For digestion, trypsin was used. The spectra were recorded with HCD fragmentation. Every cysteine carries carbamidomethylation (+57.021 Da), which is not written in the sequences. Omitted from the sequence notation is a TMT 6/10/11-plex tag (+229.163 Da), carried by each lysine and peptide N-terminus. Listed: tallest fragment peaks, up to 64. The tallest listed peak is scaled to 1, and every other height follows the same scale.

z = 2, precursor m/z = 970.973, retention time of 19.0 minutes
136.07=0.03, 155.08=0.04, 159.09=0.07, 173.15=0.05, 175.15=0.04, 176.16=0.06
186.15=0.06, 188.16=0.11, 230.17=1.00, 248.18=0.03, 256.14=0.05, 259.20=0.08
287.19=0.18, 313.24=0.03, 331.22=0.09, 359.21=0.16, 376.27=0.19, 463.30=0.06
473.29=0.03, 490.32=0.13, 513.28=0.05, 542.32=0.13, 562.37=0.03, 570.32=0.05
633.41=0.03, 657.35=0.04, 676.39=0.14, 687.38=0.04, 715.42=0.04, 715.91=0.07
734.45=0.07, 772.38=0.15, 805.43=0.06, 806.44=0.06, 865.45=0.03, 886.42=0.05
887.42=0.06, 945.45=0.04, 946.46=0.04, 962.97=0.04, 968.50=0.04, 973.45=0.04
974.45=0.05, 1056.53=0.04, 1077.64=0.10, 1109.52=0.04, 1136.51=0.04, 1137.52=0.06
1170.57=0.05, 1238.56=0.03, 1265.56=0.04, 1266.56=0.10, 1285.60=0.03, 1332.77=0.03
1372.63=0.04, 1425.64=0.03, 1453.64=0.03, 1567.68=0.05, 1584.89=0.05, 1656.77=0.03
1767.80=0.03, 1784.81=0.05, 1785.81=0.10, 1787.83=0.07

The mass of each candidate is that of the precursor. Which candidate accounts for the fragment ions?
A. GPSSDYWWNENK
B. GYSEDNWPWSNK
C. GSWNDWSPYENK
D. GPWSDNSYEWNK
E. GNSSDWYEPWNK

Candidate D, GPWSDNSYEWNK. Counting the matched b and y ions gives 3 for A, 3 for B, 3 for C, 13 for D and 5 for E.

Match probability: 0.99
Interpreted peaks: 136.07 [Imm-Y]; 159.09 [Imm-W]; 230.17 [cleaved tag]; 259.20 [a1]; 287.19 [b1]; 376.27 [y1]; 473.29 [y2-NH3]; 490.32 [y2]; 542.32 [a3]; 570.32 [b3]; 657.35 [b4]; 676.39 [y3]; 772.38 [b5]; 805.43 [y4]; 806.44 [y4 iso1]; 886.42 [b6]; 945.45 [a7]; 946.46 [a7 iso1]; 968.50 [y5]; 973.45 [b7]; 1136.51 [b8]; 1265.56 [b9]